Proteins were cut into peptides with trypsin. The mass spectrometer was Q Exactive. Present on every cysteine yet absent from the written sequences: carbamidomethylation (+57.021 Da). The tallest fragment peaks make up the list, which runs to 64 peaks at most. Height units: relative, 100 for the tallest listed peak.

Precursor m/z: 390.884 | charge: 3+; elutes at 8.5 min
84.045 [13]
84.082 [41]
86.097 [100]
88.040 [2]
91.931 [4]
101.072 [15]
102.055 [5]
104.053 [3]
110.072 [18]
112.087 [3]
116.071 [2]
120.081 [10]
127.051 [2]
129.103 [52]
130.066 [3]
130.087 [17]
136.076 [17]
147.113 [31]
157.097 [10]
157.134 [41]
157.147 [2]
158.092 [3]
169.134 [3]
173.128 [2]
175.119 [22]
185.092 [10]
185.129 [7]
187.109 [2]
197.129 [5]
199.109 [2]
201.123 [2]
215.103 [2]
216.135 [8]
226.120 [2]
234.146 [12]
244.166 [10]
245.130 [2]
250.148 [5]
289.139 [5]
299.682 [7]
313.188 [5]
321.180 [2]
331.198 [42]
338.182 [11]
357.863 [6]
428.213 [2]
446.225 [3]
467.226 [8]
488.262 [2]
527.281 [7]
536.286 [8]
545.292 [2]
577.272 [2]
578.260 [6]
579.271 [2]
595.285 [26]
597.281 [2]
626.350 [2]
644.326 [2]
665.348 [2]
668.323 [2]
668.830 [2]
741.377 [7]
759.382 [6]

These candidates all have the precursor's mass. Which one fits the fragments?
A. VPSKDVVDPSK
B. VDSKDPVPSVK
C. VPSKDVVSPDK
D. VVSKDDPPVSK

Selected: A, VPSKDVVDPSK. Matched b and y ions: 10 for A, 4 for B, 8 for C and 5 for D.

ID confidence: 99%
Fragment annotation: 147.113 y1 | 234.146 y2 | 331.198 y3 | 446.225 y4 | 545.292 y5 | 759.382 y7 | 536.286 y10^2 | 357.863 y10^3 | 197.129 b2 | 527.281 b5 | 626.350 b6 | 129.103 y1-H2O | 130.087 y1-NH3 | 216.135 y2-H2O | 313.188 y3-H2O | 157.097 y3-H2O^2 | 428.213 y4-H2O | 215.103 y4-NH3^2 | 741.377 y7-H2O | 169.134 a2 | 84.082 imm(K-NH3) | 88.040 imm(D)